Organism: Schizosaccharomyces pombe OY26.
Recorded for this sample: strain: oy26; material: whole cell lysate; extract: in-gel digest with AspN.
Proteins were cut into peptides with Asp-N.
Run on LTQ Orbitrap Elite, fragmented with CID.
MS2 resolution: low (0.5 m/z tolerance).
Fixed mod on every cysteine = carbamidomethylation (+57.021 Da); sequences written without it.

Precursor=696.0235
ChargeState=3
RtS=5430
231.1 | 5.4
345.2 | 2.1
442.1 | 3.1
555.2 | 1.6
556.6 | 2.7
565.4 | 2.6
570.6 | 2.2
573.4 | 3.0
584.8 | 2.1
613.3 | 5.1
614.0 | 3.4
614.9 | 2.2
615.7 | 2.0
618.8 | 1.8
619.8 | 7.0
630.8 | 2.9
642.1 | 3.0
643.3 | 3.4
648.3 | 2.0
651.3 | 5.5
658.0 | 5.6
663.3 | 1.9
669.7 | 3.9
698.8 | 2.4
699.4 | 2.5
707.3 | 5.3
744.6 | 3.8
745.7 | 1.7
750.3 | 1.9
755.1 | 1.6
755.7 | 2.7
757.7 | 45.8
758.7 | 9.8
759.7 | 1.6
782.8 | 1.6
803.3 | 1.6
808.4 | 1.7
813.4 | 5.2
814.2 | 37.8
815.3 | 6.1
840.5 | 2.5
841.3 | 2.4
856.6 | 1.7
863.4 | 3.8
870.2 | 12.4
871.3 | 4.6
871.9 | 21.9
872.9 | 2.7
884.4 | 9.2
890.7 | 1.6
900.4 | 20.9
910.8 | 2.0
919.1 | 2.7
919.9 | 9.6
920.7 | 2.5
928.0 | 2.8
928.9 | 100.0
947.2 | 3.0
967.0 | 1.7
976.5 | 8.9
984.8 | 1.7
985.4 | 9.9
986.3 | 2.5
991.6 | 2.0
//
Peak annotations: 565.4 (y(9)²⁺); 707.3 (y(6)); 757.7 (y(13)²⁺); 814.2 (y(14)²⁺); 863.4 (y(7)); 871.9 (b(16)²⁺ or y(15)²⁺); 900.4 (y(16)²⁺); 928.9 (y(17)²⁺ or b(17)²⁺); 985.4 (b(18)²⁺)
Rank 1: DDGGDLTALVHERHPELLV
Reliability: 99%
Next best: none close
Modifications: none
Formula: C90H144N26O31
Calculated mass: 2085.0491 Da
Precursor error: -0.2 ppm
Explained intensity: 56%
Bond coverage: 7 of 18
Species: Schizosaccharomyces pombe
Residues the ladder does not order: D1-G3, G4-D5, T7-V10, H11-E12, H14-L18